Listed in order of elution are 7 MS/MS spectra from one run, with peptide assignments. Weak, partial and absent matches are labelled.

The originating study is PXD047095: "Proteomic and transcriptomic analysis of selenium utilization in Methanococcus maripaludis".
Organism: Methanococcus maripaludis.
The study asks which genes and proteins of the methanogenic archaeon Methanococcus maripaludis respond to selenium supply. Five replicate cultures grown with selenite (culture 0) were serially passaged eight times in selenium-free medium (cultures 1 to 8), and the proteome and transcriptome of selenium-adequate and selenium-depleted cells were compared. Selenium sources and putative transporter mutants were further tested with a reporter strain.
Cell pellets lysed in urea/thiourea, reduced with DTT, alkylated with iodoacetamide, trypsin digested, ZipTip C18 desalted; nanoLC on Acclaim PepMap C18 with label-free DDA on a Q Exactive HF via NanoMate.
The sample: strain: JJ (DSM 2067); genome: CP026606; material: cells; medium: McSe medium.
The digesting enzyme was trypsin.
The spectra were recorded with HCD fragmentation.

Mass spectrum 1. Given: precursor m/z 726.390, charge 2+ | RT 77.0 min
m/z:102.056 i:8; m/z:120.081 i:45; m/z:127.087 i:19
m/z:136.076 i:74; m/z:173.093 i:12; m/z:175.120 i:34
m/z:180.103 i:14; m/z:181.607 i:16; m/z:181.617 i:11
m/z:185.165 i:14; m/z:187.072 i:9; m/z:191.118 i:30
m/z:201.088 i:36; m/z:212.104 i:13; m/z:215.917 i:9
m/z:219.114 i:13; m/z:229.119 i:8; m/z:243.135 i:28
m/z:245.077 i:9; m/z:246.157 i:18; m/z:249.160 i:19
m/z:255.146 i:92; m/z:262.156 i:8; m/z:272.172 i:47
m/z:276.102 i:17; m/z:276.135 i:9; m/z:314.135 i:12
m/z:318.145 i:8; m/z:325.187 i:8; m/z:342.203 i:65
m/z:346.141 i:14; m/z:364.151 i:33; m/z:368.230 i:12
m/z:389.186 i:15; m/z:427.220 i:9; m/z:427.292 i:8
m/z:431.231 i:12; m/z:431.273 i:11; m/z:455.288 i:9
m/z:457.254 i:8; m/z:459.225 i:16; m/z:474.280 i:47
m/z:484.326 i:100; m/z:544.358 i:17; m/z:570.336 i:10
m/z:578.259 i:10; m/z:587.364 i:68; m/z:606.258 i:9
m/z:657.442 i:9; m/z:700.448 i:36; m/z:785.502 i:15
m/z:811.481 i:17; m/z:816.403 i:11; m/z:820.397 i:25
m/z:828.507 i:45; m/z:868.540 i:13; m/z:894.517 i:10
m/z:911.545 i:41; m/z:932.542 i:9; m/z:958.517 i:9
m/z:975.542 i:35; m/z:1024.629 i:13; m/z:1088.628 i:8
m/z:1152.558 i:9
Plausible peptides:
* EAYIM[Oxidation]QILGK[Carbamyl]AR | 90%
Modified residues: oxidation on M5 and carbamylation on K10; Calculated mass: 1450.7602 Da; Share of listed intensity explained: 43%; Observed mass: 1450.765 Da
Assignments: 102.056 a1+, 136.076 imm Y, 173.093 a2+, 175.120 y1+, 201.088 b2+, 246.157 y2+, 346.141 b3-H2O+, 364.151 b3+, 389.186 IM[Oxidation]Q internal, 457.254 y4-NH3+, 459.225 b4-H2O+, 474.280 y4+, 570.336 y5-NH3+, 587.364 y5+, 606.258 b5-H2O+, 700.448 y6+, 811.481 y7-NH3+, 828.507 y7+, 911.545 y8-CH4SO+, 958.517 y8-NH3+, 975.542 y8+, 1024.629 y9-CH4SO+, 1088.628 y9+

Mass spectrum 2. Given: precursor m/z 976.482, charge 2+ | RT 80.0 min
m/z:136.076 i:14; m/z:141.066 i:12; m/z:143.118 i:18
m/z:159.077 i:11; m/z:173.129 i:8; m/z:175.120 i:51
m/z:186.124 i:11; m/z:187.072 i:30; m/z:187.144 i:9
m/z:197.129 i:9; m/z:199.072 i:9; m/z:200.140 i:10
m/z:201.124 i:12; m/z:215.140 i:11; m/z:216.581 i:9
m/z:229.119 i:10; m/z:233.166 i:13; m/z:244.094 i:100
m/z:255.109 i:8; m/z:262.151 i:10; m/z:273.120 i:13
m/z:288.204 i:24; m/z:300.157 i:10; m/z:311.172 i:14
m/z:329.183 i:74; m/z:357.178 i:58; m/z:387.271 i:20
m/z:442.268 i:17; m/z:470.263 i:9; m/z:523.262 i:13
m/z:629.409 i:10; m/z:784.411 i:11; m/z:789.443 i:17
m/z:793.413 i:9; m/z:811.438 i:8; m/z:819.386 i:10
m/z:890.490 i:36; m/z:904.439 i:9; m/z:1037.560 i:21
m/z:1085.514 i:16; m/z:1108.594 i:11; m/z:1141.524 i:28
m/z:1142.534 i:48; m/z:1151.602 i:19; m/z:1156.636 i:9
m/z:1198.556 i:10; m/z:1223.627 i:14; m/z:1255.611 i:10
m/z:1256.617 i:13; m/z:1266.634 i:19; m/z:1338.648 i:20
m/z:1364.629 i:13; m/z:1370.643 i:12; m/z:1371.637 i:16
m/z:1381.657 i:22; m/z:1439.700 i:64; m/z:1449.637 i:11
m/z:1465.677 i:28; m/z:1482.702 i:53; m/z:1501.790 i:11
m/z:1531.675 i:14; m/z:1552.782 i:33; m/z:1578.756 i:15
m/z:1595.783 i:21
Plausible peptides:
* DAGIITDDNFTC[Carbamidomethyl]AK[Carbamyl]VLR | 90%
Modified residues: carbamidomethylation on C12 and carbamylation on K14; Calculated mass: 1950.9469 Da; Share of listed intensity explained: 55%; Observed mass: 1950.949 Da
Assignments: 159.077 a2+, 175.120 y1+, 187.072 b2+, 187.144 IT-CO internal, 197.129 IT-H2O internal, 215.140 IT internal, 244.094 b3+, 288.204 y2+, 329.183 a4+, 357.178 b4+, 387.271 y3+, 442.268 a5+, 470.263 b5+, 629.409 y5+, 789.443 y6+, 890.490 y7+, 1037.560 y8+, 1151.602 y9+, 1266.634 y10+, 1364.629 y11-NH3+, 1381.657 y11+, 1465.677 y12-NH3+, 1482.702 y12+, 1578.756 y13-NH3+, 1595.783 y13+

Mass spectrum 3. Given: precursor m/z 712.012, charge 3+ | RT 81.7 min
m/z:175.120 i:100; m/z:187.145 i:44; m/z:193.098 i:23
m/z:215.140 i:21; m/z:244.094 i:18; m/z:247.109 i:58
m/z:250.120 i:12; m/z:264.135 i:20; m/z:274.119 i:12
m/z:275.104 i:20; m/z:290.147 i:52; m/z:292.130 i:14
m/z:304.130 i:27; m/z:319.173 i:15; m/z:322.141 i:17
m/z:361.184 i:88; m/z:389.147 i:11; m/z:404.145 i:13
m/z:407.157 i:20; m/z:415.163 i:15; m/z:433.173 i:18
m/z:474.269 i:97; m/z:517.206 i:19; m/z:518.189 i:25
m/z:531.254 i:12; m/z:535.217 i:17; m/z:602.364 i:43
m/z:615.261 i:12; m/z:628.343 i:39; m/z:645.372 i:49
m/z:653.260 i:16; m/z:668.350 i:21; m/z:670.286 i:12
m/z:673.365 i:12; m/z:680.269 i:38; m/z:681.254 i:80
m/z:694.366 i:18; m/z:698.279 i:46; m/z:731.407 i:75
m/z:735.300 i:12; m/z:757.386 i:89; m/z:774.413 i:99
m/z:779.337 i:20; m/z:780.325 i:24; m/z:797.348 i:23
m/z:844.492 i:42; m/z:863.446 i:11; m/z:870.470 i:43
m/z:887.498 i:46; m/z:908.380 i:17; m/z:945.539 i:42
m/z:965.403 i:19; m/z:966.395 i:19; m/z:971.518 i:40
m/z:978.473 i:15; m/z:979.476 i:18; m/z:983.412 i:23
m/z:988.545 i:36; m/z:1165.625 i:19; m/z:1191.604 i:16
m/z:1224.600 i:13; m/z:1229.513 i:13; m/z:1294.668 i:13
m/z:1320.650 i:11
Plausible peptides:
* QYENYVEGYTIEK[Carbamyl]LADR | 90%
Modified residues: carbamylation on K13; Calculated mass: 2133.0015 Da; Share of listed intensity explained: 73%; Observed mass: 2133.014 Da
Assignments: 175.120 y1+, 187.145 TI-CO internal, 215.140 TI internal, 244.094 EN internal, 264.135 a2+, 274.119 b2-H2O+, 275.104 b2-NH3+, 290.147 y2+, 292.130 b2+, 304.130 GYT-H2O internal, 322.141 GYT internal, 361.184 y3+, 389.147 YEN-H2O internal, 404.145 b3-NH3+, 407.157 YEN internal, 474.269 y4+, 517.206 b4-H2O+, 518.189 b4-NH3+, 535.217 b4+, 628.343 y5-NH3+, 645.372 y5+, 670.286 a5+, 680.269 b5-H2O+, 681.254 b5-NH3+, 698.279 b5+, 757.386 y6-NH3+, 774.413 y6+, 779.337 b6-H2O+, 780.325 b6-NH3+, 797.348 b6+, 870.470 y7-NH3+, 887.498 y7+, 908.380 b7-H2O+, 965.403 b8-H2O+, 966.395 b8-NH3+, 971.518 y8-NH3+, 983.412 b8+, 988.545 y8+, 1191.604 y10-NH3+, 1229.513 b10-H2O+, 1320.650 y11-NH3+

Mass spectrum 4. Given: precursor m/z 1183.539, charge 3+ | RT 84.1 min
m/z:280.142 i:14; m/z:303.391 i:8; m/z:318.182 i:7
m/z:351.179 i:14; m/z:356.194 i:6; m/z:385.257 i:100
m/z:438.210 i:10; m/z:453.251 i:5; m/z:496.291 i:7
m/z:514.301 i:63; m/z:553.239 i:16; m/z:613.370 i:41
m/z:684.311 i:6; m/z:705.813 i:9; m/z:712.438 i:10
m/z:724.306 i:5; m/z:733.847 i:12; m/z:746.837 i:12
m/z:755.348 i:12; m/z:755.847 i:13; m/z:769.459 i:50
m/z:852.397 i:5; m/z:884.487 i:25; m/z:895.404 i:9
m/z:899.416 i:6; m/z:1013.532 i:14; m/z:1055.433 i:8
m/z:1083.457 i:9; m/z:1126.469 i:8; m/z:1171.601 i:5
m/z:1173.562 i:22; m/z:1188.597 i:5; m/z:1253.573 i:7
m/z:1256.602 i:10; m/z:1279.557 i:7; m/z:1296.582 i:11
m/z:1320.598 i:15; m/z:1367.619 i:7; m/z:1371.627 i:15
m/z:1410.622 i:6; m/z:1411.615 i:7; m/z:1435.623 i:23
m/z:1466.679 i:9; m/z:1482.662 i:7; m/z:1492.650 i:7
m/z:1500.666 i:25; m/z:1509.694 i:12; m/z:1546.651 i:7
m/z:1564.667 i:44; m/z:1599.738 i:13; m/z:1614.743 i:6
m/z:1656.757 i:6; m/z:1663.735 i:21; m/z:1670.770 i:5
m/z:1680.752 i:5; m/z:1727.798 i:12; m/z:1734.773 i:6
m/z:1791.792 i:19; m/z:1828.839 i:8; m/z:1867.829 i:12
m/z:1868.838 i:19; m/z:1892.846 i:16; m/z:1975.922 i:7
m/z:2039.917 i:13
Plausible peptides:
* AAHASN[Deamidated]GNKC[Carbamidomethyl]AGLNVFTGEVEDM[Oxidation]C[Carbamidomethyl]DNGVVEPLR | 85%
Modified residues: deamidation on N6, carbamidomethylation on C10, oxidation on M23 and carbamidomethylation on C24; Calculated mass: 3547.5766 Da; Share of listed intensity explained: 42%; Observed mass: 3547.595 Da
Assignments: 280.142 b3+, 351.179 b4+, 356.194 AGLN internal, 385.257 y3+, 438.210 b5+, 496.291 y4-H2O+, 514.301 y4+, 553.239 b6+, 613.370 y5+, 684.311 b14++, 712.438 y6+, 724.306 b8+, 733.847 b15++, 769.459 y7+, 852.397 b9+, 1083.457 b11+, 1253.573 b13+, 1367.619 b14+, 1466.679 b15+

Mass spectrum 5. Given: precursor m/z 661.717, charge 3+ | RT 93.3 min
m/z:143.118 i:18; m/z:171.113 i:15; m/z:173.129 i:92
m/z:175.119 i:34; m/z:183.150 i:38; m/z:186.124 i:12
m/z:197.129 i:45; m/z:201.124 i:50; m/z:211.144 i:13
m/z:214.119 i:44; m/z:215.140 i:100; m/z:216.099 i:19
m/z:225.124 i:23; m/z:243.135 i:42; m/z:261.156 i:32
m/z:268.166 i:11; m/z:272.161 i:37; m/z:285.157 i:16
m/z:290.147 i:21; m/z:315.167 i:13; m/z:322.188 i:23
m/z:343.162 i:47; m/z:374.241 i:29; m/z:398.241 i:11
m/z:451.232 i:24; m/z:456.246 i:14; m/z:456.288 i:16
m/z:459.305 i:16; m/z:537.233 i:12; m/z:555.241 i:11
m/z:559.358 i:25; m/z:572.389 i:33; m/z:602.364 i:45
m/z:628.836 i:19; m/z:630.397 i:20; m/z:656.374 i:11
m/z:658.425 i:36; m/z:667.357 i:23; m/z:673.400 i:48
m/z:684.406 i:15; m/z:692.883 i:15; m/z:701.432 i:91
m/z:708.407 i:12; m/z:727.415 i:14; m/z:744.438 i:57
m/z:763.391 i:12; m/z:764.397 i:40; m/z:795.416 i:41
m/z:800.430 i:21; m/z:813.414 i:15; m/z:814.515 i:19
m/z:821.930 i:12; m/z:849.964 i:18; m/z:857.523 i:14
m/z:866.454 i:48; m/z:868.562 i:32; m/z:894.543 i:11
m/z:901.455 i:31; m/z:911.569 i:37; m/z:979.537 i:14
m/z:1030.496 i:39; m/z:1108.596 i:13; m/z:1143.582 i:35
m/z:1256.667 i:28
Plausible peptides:
* TVAVNLAGIEGTLAAGK[Carbamyl]IGGK | 40%
Observed mass: 1982.129 Da
Assignments: 173.129 a2+, 186.124 y2-H2O+, 201.124 b2+, 261.156 y3+, 272.161 b3+, 285.157 AVN internal, 374.241 y4+, 398.241 AVNL internal, 602.364 y6+, 656.374 y7-NH3+, 673.400 y7+, 708.407 b8-H2O+, 727.415 y8-NH3+, 744.438 y8+, 857.523 y9+, 1108.596 b12-H2O+

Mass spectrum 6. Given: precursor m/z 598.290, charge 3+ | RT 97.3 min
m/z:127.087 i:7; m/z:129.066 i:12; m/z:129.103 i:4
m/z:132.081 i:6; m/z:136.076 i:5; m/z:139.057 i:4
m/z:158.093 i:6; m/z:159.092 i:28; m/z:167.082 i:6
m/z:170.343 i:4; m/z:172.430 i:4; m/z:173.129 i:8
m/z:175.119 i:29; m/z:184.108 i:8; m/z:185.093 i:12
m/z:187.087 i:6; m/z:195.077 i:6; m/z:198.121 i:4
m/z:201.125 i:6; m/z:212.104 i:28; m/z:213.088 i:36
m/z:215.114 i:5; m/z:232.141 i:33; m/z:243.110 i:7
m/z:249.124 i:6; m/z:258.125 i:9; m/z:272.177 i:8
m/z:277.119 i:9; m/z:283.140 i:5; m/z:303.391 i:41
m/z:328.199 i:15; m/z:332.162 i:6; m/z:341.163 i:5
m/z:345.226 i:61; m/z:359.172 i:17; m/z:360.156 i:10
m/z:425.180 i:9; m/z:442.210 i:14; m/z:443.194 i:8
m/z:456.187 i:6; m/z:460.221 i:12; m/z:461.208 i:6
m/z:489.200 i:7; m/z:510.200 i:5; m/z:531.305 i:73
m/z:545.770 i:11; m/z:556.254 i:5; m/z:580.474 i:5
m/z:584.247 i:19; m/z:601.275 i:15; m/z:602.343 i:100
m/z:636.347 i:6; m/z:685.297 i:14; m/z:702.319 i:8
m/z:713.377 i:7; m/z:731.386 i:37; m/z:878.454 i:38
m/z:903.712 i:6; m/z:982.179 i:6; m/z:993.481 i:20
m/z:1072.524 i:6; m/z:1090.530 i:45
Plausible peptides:
* GANPNFTPDFEAWLGR with an M+1 precursor | 99%
Modified residues: none; Calculated mass: 1790.8376 Da; Share of listed intensity explained: 79%; Observed mass: 1791.848 Da (M+1 peak)
Assignments: 129.066 b2+, 158.093 y1-NH3+, 159.092 imm W, 175.119 y1+, 184.108 NP-CO internal, 185.093 PD-CO internal, 212.104 NP internal, 213.088 PD internal, 215.114 a3+, 232.141 y2+, 243.110 b3+, 249.124 FT internal, 258.125 AW internal, 277.119 FE internal, 283.140 ANP internal, 328.199 y3-NH3+, 345.226 y3+, 359.172 PNF internal, 360.156 PDF internal, 460.221 PNFT internal, 461.208 FTPD internal, 489.200 PDFE internal, 531.305 y4+, 545.770 y9++, 584.247 b6-NH3+, 601.275 b6+, 602.343 y5+, 685.297 b7-NH3+, 702.319 b7+, 713.377 y6-H2O+, 731.386 y6+, 878.454 y7+, 993.481 y8+, 1072.524 y9-H2O+, 1090.530 y9+

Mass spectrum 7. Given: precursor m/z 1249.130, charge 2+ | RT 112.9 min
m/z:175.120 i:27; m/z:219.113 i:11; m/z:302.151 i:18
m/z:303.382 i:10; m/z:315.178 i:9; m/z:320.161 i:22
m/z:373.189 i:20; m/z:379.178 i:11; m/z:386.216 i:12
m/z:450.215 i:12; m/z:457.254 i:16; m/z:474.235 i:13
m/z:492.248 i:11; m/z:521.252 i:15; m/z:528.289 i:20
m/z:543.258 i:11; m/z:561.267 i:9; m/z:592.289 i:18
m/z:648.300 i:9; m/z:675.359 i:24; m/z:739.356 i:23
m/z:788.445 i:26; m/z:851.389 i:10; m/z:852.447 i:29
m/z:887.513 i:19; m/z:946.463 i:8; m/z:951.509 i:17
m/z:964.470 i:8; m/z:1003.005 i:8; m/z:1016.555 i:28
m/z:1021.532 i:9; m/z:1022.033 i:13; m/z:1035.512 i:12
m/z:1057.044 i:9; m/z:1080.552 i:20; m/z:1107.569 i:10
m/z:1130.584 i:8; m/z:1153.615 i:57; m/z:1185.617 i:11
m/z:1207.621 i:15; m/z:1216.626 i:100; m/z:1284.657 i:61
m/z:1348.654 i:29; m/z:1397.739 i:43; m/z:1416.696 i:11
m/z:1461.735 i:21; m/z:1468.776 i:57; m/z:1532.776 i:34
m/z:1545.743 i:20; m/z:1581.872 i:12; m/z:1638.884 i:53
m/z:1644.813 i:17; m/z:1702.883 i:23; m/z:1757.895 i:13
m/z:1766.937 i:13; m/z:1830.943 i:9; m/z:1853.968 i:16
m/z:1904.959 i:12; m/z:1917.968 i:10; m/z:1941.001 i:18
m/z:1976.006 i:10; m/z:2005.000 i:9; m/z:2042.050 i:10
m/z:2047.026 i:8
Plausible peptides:
* AFTATSSQGLALMHEVLFAAAGM[Oxidation]R with an M+1 precursor | 99%
Modified residues: oxidation on M23; Calculated mass: 2495.2301 Da; Share of listed intensity explained: 93%; Observed mass: 2496.245 Da (M+1 peak)
Assignments: 175.120 y1+, 219.113 b2+, 302.151 b3-H2O+, 315.178 y3-CH4SO+, 320.161 b3+, 373.189 b4-H2O+, 379.178 y3+, 386.216 y4-CH4SO+, 450.215 y4+, 457.254 y5-CH4SO+, 474.235 b5-H2O+, 492.248 b5+, 521.252 y5+, 528.289 y6-CH4SO+, 561.267 b6-H2O+, 592.289 y6+, 648.300 b7-H2O+, 675.359 y7-CH4SO+, 739.356 y7+, 788.445 y8-CH4SO+, 851.389 b9+, 852.447 y8+, 887.513 y9-CH4SO+, 946.463 b10-H2O+, 951.509 y9+, 964.470 b10+, 1003.005 y19++, 1016.555 y10-CH4SO+, 1035.512 b11+, 1080.552 y10+, 1130.584 b12-H2O+, 1153.615 y11-CH4SO+, 1216.626 p-CH4SO++, 1284.657 y12-CH4SO+, 1348.654 y12+, 1397.739 y13-CH4SO+, 1416.696 b14+, 1461.735 y13+, 1468.776 y14-CH4SO+, 1532.776 y14+, 1545.743 b15+, 1581.872 y15-CH4SO+, 1638.884 y16-CH4SO+, 1644.813 b16+, 1702.883 y16+, 1757.895 b17+, 1766.937 y17-CH4SO+, 1830.943 y17+, 1853.968 y18-CH4SO+, 1904.959 b18+, 1917.968 y18+, 1941.001 y19-CH4SO+, 1976.006 b19+, 2005.000 y19+, 2042.050 y20-CH4SO+, 2047.026 b20+